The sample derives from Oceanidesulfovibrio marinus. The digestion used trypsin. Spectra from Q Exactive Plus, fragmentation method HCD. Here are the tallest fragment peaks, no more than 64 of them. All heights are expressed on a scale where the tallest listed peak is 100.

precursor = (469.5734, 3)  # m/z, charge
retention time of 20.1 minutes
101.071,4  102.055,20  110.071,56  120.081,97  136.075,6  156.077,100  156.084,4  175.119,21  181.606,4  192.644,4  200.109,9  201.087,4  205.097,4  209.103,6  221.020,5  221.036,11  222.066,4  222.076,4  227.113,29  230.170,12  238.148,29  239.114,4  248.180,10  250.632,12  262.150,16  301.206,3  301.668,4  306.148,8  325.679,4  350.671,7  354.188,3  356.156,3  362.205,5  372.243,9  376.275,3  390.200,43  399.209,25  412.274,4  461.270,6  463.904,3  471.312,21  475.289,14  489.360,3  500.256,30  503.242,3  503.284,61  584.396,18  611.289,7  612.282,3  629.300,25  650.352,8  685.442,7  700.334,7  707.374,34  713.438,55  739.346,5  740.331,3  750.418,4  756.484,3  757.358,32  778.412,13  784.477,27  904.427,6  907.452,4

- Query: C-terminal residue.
  That is arginine (R).

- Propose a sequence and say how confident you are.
  (tmt)-C(cam)IFGAETHSR - very high

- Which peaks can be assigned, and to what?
  immonium F at 120.081; b2 at 503.284; immonium H at 110.071; b1 at 390.200; b4 at 707.374; y7 at 757.358; y4 at 500.256; y5 at 629.300; y3 at 399.209; y1 at 175.119; immonium E at 102.055; y2 at 262.150; a2 at 475.289; b5 at 778.412; y4++ at 250.632; cleaved tag at 230.170; y3++ at 200.109; y5-H2O++ at 306.148; b3 at 650.352; y6 at 700.334; y5-H2O at 611.289; y6++ at 350.671; y8 at 904.427; y7-H2O at 739.346; a1 at 362.205; int(TH) at 239.114; int(AE) at 201.087; b6 at 907.452; a5 at 750.418; int(FG) at 205.097; y7-NH3 at 740.331

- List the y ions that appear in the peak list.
  y1, y2, y3, y4, y5, y6, y7 and y8.

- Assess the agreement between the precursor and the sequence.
  The m/z should be 469.5731 in theory, so the error is +0.6 ppm.